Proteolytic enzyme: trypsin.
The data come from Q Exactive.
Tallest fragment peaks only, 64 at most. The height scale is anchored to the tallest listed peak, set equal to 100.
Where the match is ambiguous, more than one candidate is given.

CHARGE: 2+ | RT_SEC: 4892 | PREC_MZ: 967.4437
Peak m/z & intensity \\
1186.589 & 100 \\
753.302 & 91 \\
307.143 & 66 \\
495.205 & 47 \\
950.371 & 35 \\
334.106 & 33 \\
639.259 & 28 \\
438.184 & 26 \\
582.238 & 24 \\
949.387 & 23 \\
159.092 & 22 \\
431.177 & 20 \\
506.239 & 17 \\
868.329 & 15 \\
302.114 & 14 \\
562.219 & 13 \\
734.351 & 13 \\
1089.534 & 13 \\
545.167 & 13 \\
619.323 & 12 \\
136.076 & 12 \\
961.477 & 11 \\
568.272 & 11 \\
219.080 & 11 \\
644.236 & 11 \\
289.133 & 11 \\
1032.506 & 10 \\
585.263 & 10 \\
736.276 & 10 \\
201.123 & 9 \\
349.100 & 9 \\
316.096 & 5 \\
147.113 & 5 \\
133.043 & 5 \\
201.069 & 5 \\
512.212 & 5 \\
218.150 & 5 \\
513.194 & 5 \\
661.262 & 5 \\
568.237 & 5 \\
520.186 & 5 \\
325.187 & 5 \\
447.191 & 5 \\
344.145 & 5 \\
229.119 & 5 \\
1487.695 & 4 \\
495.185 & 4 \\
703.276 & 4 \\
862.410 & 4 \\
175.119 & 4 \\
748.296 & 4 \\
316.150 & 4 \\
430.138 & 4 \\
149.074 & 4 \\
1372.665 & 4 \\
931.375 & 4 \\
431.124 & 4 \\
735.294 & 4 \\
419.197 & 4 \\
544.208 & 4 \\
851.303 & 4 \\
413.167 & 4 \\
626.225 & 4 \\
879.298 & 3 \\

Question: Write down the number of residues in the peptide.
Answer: Its length is 18 residues.

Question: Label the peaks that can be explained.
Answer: imm. C(cam) = 133.04, y1 = 147.11, imm. W = 159.09, b2-18 = 201.07, y2-17 = 201.12, y2 = 218.15, b2 = 219.08, b3-18 = 316.10, internal SDL = 316.15, internal PGAV = 325.19, b3 = 334.11, internal DLD = 344.15, a4 = 419.20, internal SDLD = 431.18, b4 = 447.19, y5 = 506.24, b5-18 = 544.21, b5 = 562.22, internal PGAVQD = 568.27, y6 = 619.32, y7 = 734.35, b6 = 748.30, y8 = 862.41, y9 = 961.48, y10 = 1032.51, y11 = 1089.53, y12 = 1186.59, y13 = 1372.67, y14 = 1487.70

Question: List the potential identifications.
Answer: MSDLDWPGAVQDIC[+57.0215]GAAK (prob. 99%)

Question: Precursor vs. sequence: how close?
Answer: The m/z calculates to 967.4428, so the error is +1.0 ppm.